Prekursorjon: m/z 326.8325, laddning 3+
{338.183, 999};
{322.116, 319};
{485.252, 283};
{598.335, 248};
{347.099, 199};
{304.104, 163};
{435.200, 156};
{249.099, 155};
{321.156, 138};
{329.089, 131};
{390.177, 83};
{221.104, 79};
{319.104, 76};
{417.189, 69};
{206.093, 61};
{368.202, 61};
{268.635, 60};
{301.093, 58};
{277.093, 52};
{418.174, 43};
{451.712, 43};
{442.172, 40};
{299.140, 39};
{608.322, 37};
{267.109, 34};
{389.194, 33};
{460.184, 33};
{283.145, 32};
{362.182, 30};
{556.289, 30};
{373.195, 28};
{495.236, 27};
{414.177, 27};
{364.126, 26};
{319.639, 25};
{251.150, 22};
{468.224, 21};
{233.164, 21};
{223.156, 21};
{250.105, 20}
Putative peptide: NEHLFYR
ID confidence: 0.99
Mods: none
Theoretical neutral mass: 977.4719 Da
Matched intensity: 50%
Cleavages seen: 4 of 6
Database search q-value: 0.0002
From protein: Malic enzyme (LOC113518815, A0A6J1WUN0)
Location: 157-163
Observed mass: 977.476 Da
Ion assignments: [(223.16, "int. HL-CO"), (249.10, "int. EH-H2O"), (251.15, "int. HL"), (267.11, "int. EH"), (321.16, "b5++"), (338.18, "y2+"), (364.13, "b3-NH3+"), (368.20, "y5++"), (468.22, "y3-NH3+"), (485.25, "y3+"), (598.34, "y4+")]

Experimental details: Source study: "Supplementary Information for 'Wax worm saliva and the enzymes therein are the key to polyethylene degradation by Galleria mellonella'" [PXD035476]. The sample analysed here came from Galleria mellonella. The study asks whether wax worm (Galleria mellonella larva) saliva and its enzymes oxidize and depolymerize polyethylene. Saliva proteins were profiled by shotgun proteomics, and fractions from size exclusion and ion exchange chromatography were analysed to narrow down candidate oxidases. Recorded for this sample: material: saliva; time: larva; medium: beeswax. Protein digestion was performed with trypsin. The instrument used was Q Exactive HF.